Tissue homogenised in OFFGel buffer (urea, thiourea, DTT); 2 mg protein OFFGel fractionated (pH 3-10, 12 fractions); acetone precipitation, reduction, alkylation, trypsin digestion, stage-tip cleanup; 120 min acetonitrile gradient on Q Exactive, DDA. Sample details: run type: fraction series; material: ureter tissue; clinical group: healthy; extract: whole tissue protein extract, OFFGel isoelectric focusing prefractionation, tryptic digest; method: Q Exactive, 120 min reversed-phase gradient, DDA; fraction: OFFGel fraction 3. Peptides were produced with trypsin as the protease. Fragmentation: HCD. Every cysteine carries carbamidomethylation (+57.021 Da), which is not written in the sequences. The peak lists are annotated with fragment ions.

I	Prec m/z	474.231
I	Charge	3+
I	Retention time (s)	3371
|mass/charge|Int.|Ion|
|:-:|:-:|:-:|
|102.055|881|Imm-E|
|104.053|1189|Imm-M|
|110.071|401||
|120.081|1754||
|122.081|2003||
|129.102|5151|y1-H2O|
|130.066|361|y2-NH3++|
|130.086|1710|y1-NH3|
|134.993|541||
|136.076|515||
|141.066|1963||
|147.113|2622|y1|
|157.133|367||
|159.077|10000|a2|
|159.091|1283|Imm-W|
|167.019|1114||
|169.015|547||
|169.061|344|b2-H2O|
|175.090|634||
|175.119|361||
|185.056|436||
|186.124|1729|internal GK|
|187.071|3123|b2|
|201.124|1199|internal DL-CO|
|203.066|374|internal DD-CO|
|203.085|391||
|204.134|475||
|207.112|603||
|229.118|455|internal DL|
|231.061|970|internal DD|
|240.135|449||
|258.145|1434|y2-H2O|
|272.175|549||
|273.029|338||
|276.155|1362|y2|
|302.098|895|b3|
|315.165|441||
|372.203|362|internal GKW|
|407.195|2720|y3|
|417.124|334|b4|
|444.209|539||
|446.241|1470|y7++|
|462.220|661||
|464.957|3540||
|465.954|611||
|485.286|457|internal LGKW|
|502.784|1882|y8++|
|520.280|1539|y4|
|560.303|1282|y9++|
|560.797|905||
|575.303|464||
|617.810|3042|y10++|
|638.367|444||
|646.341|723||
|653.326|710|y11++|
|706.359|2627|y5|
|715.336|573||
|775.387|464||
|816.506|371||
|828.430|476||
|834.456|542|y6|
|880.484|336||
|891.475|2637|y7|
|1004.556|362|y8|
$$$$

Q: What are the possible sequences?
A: {"DADDLGKWIMEK": 0.99}